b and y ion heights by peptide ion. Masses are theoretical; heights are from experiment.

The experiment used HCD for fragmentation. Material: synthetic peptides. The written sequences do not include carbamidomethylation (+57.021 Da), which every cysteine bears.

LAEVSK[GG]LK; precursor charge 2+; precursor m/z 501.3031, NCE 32
```text
147.113 = 130 (y1)
185.128 = 749 (b2)
260.197 = 110 (y2)
314.171 = 330 (b3)
502.335 = 130 (y3)
589.367 = 739 (y4)
688.435 = 569 (y5)
817.478 = 999 (y6)
888.515 = 729 (y7)
```

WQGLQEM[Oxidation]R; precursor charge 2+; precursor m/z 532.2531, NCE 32
```text
175.119 = 92 (y1)
315.145 = 184 (b2)
322.154 = 131 (y2)
372.167 = 92 (b3)
439.213 = 26 (y7^2)
451.197 = 145 (y3)
579.255 = 210 (y4)
692.340 = 79 (y5)
749.361 = 999 (y6)
877.420 = 237 (y7)
```

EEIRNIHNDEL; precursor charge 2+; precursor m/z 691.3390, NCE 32
```text
132.102 = 50 (y1)
259.092 = 60 (b2)
446.735 = 310 (b7^2)
490.214 = 70 (y4)
503.757 = 330 (b8^2)
561.270 = 999 (b9^2)
562.296 = 100 (y9^2)
625.792 = 769 (b10^2)
627.273 = 330 (y5)
642.321 = 180 (b5)
755.405 = 569 (b6)
892.464 = 599 (b7)
1006.506 = 50 (b8)
```

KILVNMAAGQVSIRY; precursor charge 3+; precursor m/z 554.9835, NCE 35
```text
182.081 = 549 (y1)
242.186 = 30 (b2)
269.653 = 20 (y4^2)
284.694 = 40 (b5^2)
319.187 = 30 (y5^2)
338.182 = 130 (y2)
350.215 = 90 (b6^2)
355.270 = 60 (b3)
383.216 = 10 (y6^2)
385.733 = 130 (b7^2)
421.252 = 40 (b8^2)
449.763 = 20 (b9^2)
451.266 = 150 (y3)
454.339 = 90 (b4)
538.298 = 999 (y4)
568.382 = 320 (b5)
637.367 = 579 (y5)
699.422 = 320 (b6)
741.435 = 10 (b14^2)
765.425 = 130 (y6)
770.459 = 190 (b7)
822.447 = 300 (y7)
841.496 = 90 (b8)
893.484 = 280 (y8)
898.518 = 50 (b9)
964.521 = 50 (y9)
1026.576 = 80 (b10)
```

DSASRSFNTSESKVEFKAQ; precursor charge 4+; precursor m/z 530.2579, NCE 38
```text
147.076 = 999 (y1)
203.066 = 456 (b2)
218.114 = 382 (y2)
346.208 = 321 (y3)
425.245 = 99 (y7^2)
468.761 = 173 (y8^2)
493.277 = 345 (y4)
517.237 = 74 (b5)
533.282 = 99 (y9^2)
576.798 = 148 (y10^2)
615.643 = 49 (y16^3)
622.320 = 333 (y5)
627.322 = 111 (y11^2)
634.306 = 37 (b17^3)
639.322 = 123 (y17^3)
668.332 = 37 (y18^3)
721.388 = 321 (y6)
751.337 = 111 (b7)
849.483 = 74 (y7)
865.380 = 62 (b8)
936.515 = 74 (y8)
```

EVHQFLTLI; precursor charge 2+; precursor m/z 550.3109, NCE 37
```text
132.102 = 759 (y1)
245.186 = 450 (y2)
321.156 = 20 (b5^2)
366.177 = 829 (b3)
494.236 = 999 (b4)
641.304 = 909 (b5)
754.388 = 380 (b6)
855.436 = 160 (b7)
```

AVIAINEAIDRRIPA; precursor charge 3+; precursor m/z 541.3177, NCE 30
```text
171.113 = 140 (b2)
187.108 = 20 (y2)
284.197 = 50 (b3)
306.701 = 30 (y5^2)
355.234 = 20 (b4)
456.275 = 20 (y8^2)
520.796 = 20 (y9^2)
577.817 = 120 (y10^2)
612.394 = 50 (y5)
634.359 = 360 (y11^2)
669.878 = 789 (y12^2)
726.420 = 999 (y13^2)
727.421 = 190 (y6)
775.954 = 20 (y14^2)
```

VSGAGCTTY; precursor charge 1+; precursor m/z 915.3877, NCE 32
```text
182.081 = 225 (y1)
187.108 = 352 (b2)
244.129 = 661 (b3)
283.129 = 999 (y2)
315.166 = 886 (b4)
372.188 = 957 (b5)
384.177 = 647 (y3)
532.218 = 619 (b6)
544.207 = 492 (y4)
633.266 = 281 (b7)
672.266 = 183 (y6)
729.287 = 352 (y7)
816.319 = 464 (y8)
```

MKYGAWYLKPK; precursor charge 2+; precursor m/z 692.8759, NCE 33
```text
147.113 = 220 (y1)
244.166 = 999 (y2)
260.143 = 450 (b2)
372.261 = 300 (y3)
423.206 = 370 (b3)
480.228 = 20 (b4)
485.345 = 110 (y4)
551.265 = 60 (b5)
563.308 = 190 (y9^2)
627.356 = 250 (y10^2)
648.408 = 160 (y5)
737.344 = 90 (b6)
834.487 = 180 (y6)
900.407 = 70 (b7)
905.524 = 110 (y7)
962.546 = 420 (y8)
1013.491 = 120 (b8)
1125.609 = 819 (y9)
1141.586 = 120 (b9)
1253.704 = 70 (y10)
```

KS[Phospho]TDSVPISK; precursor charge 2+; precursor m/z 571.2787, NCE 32
```text
147.113 = 190 (y1)
234.145 = 659 (y2)
296.101 = 50 (b2)
347.229 = 60 (y3)
398.168 = 30 (b7^2)
444.282 = 999 (y4)
512.175 = 30 (b4)
543.350 = 40 (y5)
599.207 = 10 (b5)
630.382 = 130 (y6)
698.276 = 170 (b6)
745.409 = 80 (y7)
846.457 = 200 (y8)
908.412 = 30 (b8)
995.445 = 20 (b9)
1013.455 = 50 (y9)
```